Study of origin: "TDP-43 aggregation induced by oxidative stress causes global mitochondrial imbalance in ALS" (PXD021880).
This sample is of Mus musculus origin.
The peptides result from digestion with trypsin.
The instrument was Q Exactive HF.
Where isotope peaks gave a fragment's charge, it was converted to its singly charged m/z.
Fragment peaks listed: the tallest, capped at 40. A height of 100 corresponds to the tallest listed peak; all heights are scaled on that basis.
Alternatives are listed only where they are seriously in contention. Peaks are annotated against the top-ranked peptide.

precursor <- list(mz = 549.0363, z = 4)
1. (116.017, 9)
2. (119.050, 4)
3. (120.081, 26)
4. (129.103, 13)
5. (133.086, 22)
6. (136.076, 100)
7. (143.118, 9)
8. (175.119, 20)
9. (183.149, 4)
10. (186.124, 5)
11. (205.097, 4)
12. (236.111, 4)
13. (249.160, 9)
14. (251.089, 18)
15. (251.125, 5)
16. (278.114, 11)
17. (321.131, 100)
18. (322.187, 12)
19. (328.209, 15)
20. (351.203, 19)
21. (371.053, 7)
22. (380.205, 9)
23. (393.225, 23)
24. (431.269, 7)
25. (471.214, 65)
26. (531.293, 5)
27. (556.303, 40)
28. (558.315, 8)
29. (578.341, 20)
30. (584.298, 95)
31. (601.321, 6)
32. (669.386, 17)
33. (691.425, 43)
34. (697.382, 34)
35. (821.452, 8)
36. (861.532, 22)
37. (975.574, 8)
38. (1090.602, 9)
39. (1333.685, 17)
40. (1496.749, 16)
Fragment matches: y1+ at 175.119, y2+ at 322.187, y3+ at 393.225, y4+ at 578.341, y5+ at 691.425, y7+ at 861.532, y7++ at 431.269, y8+ at 975.574, y9+ at 1090.602, y11+ at 1333.685, y12+ at 1496.749, b4+ at 471.214, b4++ at 236.111, b5+ at 584.298, b6+ at 697.382, y10-H2O++ at 601.321, a5+ at 556.303, a6+ at 669.386, int YN at 278.114, imm(F) at 120.081, imm(Y) at 136.076
Candidates:
1) RGPC[+57.0215]IIYNEDNGIIK[+57.0215]AFR (90%)
Explained intensity: 69%
Cleavages seen: 12 of 17
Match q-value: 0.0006
Protein match: Large ribosomal subunit protein uL4 (Rpl4, Q9D8E6)
Order not fixed by the main ion series: R1-C4, N8-E9, G12-I13